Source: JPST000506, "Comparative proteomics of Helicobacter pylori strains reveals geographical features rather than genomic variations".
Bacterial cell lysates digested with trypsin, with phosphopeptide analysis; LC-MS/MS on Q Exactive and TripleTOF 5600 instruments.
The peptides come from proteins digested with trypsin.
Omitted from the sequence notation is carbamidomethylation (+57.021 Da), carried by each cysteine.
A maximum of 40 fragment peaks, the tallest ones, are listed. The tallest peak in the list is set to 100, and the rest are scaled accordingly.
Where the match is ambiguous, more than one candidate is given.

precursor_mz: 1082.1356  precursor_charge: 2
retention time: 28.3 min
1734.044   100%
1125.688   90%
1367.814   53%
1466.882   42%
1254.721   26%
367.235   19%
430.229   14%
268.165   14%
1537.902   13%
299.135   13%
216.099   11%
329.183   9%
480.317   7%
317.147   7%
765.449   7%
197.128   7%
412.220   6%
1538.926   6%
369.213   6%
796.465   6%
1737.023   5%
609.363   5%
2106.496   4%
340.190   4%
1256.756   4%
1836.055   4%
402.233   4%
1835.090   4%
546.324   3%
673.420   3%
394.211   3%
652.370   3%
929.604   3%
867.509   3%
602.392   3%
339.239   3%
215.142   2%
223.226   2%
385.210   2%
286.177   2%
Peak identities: y6+ 602.392, y7+ +A 673.420, y11+ 1125.688, y12+ +E 1254.721, y13+ +L 1367.814, y14+ +V 1466.882, y15+ +A 1537.902, y17+ +PV 1734.044, y17++ 867.509, y18+ +T 1835.090, b3+ +SGA 216.099, b4+ +I 329.183, b5+ +T 430.229, b9+ 796.465, b5-H2O+ 412.220, a5+ 402.233, internal PV 197.128, internal PVA 268.165, internal AIT 286.177, internal LEP 340.190, internal PVAV 367.235, internal TPVA 369.213, internal PVAVL 480.317, internal PVAVLE 609.363
Possible identities:
1) SGAITPVAVLEPIEIAGAIITK (prob. 90%)
Modified residues: none
Calculated monoisotopic mass: 2162.2562 Da
Error: +0.2 ppm
Share of listed intensity explained: 86%
Source protein: DNA ligase (ligA, A0A7K1P1I3)
Residues: 326-347
Neutral mass: 2162.257 Da
Stretches of unproven order: S1-A3, P6-V7, P12-I15, G17-K22